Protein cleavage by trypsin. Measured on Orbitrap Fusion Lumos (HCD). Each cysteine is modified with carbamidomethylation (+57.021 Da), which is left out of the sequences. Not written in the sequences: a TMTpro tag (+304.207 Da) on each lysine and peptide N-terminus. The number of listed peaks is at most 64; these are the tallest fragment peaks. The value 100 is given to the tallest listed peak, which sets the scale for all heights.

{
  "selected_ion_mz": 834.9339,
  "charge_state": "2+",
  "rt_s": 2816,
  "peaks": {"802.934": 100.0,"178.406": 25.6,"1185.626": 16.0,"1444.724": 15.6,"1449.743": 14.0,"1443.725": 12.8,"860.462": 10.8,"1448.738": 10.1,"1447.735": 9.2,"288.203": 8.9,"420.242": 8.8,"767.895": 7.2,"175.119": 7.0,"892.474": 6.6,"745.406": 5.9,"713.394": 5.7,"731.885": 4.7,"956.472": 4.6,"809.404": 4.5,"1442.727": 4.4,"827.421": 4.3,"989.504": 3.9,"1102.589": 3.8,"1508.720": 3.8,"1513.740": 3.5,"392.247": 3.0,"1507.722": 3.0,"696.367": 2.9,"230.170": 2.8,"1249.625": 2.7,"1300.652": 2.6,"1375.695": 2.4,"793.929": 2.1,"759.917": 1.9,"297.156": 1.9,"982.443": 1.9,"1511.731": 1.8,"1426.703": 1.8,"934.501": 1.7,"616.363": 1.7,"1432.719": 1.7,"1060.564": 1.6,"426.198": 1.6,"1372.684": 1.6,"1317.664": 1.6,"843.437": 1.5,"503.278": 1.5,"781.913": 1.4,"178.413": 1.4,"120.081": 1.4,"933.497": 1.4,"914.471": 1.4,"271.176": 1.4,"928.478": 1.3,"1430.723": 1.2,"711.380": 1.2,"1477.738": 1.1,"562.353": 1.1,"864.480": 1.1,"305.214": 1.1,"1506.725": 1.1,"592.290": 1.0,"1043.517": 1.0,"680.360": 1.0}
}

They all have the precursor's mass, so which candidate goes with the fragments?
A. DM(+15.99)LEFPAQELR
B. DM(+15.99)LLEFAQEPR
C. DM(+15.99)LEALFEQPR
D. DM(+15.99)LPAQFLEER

A
Counting the matched b and y ions gives 11 for A, 6 for B, 8 for C and 6 for D.

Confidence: 99%
Labelled peaks:
| m/z | ion |
|---|---|
| 175.119 | y1 |
| 288.203 | y2 |
| 713.394 | y6 |
| 860.462 | y7 |
| 989.504 | y8 |
| 1102.589 | y9 |
| 1249.625 | y10 |
| 420.242 | b1 |
| 680.360 | b3 |
| 809.404 | b4 |
| 956.472 | b5 |
| 271.176 | y2-NH3 |
| 696.367 | y6-NH3 |
| 843.437 | y7-NH3 |
| 1185.626 | y10-CH4SO |
| 503.278 | b2-CH4SO |
| 616.363 | b3-CH4SO |
| 745.406 | b4-CH4SO |
| 892.474 | b5-CH4SO |
| 1060.564 | b7-CH4SO |
| 1317.664 | b9-CH4SO |
| 392.247 | a1 |
| 928.478 | a5 |
| 802.934 | parent-CH4SO^2 |
| 120.081 | imm(F) |
| 305.214 | whole tag |